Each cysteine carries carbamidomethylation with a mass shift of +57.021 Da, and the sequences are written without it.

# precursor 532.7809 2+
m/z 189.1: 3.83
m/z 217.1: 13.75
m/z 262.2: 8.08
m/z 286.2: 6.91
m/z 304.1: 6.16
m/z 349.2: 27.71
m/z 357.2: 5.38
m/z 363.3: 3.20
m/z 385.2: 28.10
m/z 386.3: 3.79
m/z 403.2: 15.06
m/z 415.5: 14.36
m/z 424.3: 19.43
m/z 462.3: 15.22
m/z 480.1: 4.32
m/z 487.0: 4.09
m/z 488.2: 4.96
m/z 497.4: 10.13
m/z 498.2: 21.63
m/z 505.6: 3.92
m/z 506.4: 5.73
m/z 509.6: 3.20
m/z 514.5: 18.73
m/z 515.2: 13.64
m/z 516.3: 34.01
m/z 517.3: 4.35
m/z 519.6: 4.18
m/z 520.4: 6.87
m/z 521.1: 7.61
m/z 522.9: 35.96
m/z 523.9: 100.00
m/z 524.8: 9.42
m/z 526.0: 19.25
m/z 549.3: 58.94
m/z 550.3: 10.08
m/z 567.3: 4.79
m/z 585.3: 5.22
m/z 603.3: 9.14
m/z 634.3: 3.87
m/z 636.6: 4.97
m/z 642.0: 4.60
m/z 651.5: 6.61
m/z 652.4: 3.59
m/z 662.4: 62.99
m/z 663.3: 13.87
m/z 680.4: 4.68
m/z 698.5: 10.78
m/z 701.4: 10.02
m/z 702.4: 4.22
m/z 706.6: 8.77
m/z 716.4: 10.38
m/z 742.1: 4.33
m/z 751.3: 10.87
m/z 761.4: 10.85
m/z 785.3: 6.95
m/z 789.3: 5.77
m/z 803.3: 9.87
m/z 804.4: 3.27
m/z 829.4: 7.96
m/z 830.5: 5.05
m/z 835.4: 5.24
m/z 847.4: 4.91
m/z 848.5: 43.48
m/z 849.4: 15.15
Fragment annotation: 262.2 [y2] | 349.2 [y3] | 462.3 [y4] | 549.3 [y5] | 662.4 [y6] | 761.4 [y7] | 848.5 [y8] | 217.1 [b2] | 304.1 [b3] | 403.2 [b4] | 516.3 [b5] | 603.3 [b6] | 716.4 [b7] | 803.3 [b8] | 286.2 [b3-H2O] | 385.2 [b4-H2O] | 498.2 [b5-H2O] | 585.3 [b6-H2O] | 698.5 [b7-H2O] | 785.3 [b8-H2O] | 189.1 [a2] | 488.2 [a5] | 523.9 [parent-H2O(2+)] | 386.3 [b4-H2O isotope] | 517.3 [b5 isotope] | 550.3 [y5 isotope] | 663.3 [y6 isotope] | 804.4 [b8 isotope] | 849.4 [y8 isotope]
Suggested sequence: SESVISLSSR
Match probability: 0.99
Elemental formula: C43H77N13O18
Calculated mass: 1063.5510 Da
Precursor mass error: -3.5 ppm
Intensity explained: 66%
Cleavages seen: 7 of 9
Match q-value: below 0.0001
Observed mass: 1063.547 Da
Residues whose order the peaks leave open: S1-E2, S9-R10

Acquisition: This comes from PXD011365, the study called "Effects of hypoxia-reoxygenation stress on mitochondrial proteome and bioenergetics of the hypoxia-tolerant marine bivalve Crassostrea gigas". The sample derives from Magallana gigas. Experimental condition: material: gill mitochondria; extract: phosphoprotein-enriched mitochondrial proteins. The proteins underwent trypsin digestion. The fragment scans are low resolution (about ±0.5 m/z).